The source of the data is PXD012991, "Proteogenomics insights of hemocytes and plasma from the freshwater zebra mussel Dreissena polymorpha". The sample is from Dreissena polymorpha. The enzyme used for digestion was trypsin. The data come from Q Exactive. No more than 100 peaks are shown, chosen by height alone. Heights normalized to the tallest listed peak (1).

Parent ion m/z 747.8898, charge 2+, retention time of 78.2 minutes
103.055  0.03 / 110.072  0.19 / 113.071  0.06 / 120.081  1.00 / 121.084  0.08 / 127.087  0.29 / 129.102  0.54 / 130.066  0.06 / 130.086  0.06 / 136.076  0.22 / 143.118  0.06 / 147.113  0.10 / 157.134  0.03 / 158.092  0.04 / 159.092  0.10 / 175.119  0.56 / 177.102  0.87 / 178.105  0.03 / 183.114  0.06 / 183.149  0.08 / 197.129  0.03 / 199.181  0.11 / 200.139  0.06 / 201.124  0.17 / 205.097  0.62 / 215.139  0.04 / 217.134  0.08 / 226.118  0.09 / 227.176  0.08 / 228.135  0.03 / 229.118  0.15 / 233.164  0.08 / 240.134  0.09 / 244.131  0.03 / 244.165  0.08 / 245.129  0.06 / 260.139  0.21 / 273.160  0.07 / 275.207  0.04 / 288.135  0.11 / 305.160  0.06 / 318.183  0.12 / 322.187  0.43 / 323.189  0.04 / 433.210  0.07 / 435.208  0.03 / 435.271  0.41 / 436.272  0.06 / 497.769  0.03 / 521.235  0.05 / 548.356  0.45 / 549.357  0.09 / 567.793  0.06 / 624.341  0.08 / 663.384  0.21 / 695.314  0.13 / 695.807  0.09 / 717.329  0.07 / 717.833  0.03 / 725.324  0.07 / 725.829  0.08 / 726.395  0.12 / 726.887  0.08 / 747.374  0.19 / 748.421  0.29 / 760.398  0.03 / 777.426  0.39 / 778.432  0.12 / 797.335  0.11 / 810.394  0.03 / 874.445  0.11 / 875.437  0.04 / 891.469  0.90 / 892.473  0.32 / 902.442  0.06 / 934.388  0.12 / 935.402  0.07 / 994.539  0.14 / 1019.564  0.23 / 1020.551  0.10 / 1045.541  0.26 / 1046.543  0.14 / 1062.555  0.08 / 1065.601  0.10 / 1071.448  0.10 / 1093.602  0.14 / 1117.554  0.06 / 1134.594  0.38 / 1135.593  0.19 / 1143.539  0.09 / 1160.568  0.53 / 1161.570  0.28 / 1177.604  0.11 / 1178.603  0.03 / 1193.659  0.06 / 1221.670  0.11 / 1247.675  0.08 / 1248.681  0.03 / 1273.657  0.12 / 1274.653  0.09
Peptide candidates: unassigned
Measured neutral mass: 1493.765 Da